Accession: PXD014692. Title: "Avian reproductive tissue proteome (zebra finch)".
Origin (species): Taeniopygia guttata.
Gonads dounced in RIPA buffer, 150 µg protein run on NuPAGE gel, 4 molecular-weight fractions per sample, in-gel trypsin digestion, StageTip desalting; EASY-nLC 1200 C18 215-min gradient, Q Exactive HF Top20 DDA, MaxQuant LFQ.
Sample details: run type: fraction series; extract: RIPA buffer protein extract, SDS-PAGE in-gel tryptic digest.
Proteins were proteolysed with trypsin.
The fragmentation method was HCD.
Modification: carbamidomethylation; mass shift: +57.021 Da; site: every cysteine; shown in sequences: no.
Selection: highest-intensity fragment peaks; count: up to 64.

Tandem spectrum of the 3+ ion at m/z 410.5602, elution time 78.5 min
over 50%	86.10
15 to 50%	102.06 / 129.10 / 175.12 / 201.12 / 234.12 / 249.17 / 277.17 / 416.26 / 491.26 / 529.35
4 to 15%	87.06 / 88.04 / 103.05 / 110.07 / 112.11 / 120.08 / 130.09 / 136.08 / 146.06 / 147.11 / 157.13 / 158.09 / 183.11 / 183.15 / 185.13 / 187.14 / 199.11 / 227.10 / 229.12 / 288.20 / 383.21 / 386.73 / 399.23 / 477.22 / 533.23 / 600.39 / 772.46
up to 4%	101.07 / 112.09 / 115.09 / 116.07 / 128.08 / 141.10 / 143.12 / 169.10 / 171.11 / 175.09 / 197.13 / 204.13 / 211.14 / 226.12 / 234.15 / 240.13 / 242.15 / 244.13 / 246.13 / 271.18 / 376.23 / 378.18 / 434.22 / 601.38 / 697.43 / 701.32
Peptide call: DKW(ox)SPALQIR
Certainty: 70%
Next best: none of these, probability 30%
Precursor neutral mass: 1228.659 Da
Fragment annotation:
175.12  y1
288.20  y2
416.26  y3
529.35  y4
600.39  y5
697.43  y6
244.13  b2
533.23  b4
701.32  b6
158.09  y1-NH3
271.18  y2-NH3
399.23  y3-NH3
226.12  b2-H2O
227.10  b2-NH3
88.04  a1
141.10  int(PA-CO)
157.13  int(AL-CO)
169.10  int(PA)
185.13  int(AL)
242.15  int(LQ)
86.10  imm. L/I
101.07  imm. Q
112.09  imm. R-NH3